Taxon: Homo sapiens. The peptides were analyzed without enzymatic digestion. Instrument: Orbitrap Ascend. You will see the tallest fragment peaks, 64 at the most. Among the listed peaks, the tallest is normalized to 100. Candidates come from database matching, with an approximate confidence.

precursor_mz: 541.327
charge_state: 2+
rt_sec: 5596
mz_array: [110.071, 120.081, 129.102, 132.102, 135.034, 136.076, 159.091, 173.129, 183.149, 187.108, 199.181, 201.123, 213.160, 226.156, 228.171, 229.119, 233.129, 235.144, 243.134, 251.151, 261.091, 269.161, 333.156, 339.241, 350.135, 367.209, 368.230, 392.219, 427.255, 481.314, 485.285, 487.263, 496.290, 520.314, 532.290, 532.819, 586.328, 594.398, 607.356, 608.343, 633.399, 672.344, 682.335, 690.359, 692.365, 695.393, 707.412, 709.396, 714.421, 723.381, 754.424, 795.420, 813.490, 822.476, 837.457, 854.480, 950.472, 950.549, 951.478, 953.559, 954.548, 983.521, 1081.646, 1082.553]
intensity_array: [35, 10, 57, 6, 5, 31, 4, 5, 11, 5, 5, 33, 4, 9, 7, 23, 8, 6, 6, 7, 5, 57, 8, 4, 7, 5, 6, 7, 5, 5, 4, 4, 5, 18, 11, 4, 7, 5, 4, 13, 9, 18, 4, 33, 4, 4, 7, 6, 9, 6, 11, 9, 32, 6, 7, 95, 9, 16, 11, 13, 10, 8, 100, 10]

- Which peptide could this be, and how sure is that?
  KVMELLVHL
Conf.: 0.99
Also possible: nothing close

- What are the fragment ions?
  110.071 -> immonium H; 132.102 -> y1+; 228.171 -> b2+; 251.151 -> y2-H2O+; 269.161 -> y2+; 368.230 -> y3+; 481.314 -> y4+; 487.263 -> internal-MELL; 594.398 -> y5+; 714.421 -> b6+; 813.490 -> b7+; 854.480 -> y7+; 950.549 -> b8+; 953.559 -> y8+; 1081.646 -> p+
Another precursor seems to contribute: VEFVKSFNL [z=2] - 229.119 -> b2+; 608.343 -> y5+; 707.412 -> y6+; 837.457 -> b7+; 983.521 -> y8+